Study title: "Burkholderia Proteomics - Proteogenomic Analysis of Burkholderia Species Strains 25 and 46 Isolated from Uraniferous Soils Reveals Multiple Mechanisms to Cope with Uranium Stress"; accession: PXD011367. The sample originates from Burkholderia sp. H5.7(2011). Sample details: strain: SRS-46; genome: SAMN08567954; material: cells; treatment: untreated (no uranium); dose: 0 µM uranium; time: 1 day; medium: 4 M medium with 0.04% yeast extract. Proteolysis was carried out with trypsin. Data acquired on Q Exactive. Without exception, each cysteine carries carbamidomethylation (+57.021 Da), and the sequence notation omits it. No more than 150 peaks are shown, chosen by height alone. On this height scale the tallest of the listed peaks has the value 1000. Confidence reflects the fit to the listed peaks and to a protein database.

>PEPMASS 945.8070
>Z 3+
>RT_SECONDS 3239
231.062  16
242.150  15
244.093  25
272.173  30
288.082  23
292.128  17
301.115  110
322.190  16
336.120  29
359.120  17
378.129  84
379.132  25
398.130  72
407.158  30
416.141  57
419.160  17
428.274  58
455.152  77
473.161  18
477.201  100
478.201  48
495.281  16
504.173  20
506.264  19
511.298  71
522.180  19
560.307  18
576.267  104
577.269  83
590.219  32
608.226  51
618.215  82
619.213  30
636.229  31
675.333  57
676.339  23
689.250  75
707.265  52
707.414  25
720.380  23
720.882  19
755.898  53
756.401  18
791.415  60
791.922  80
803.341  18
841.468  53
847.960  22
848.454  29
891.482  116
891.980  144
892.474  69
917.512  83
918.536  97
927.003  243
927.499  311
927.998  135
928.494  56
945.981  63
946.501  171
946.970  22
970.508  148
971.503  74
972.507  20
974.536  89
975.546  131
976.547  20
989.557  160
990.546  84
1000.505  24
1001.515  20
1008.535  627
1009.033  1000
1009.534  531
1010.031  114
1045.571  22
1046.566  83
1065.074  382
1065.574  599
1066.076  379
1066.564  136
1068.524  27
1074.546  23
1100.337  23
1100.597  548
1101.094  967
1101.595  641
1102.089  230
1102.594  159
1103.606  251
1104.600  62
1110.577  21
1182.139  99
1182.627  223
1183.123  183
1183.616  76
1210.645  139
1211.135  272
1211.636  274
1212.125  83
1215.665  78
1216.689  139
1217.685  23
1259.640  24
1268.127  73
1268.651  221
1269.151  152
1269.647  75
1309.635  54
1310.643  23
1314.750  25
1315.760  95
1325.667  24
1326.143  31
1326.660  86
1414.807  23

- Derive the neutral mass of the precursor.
  2834.399 Da, which is the difference m/z − 1.00728 multiplied by 3.

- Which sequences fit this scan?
  GGADDGYAIYASLAALGALDEQGVERPR [confident]

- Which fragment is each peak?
  int ALG (242.150), int GAD (244.093), y2 (272.173), int DDG (288.082), int GYA (292.128), b4 (301.115), int DGY (336.120), int GADD (359.120), b5-H2O (398.130), int DGYA (407.158), b5 (416.141), y3 (428.274), b6-H2O (455.152), b6 (473.161), b7-H2O (618.215), b7-H2O isotope (619.213), b7 (636.229), b8-H2O (689.250), b8 (707.265), y13²⁺ (720.380), y13²⁺ isotope (720.882), y14²⁺ (755.898), y14²⁺ isotope (756.401), y15²⁺ (791.415), y15²⁺ isotope (791.922), y7 (841.468), y16²⁺ (847.960), y16²⁺ isotope (848.454), y17²⁺ (891.482), y17²⁺ isotope (891.980), y17²⁺ 2nd isotope (892.474), y18²⁺ (927.003), y18²⁺ isotope (927.499), y18²⁺ 2nd isotope (927.998), y18²⁺ 3rd isotope (928.494), y8 (970.508), y19²⁺ (1008.535), y19²⁺ isotope (1009.033), y19²⁺ 2nd isotope (1009.534), y19²⁺ 3rd isotope (1010.031), y20²⁺ (1065.074), y20²⁺ isotope (1065.574), y20²⁺ 2nd isotope (1066.076), y9-NH3 (1068.524), y21²⁺ (1100.597), y21²⁺ isotope (1101.094), y21²⁺ 2nd isotope (1101.595), y21²⁺ 3rd isotope (1102.089), y22²⁺ (1182.139), y23²⁺ (1210.645), y24-NH3²⁺ (1259.640), y24²⁺ (1268.127), y12-NH3 (1309.635), y12-NH3 isotope (1310.643), y25²⁺ (1325.667), y12 (1326.660)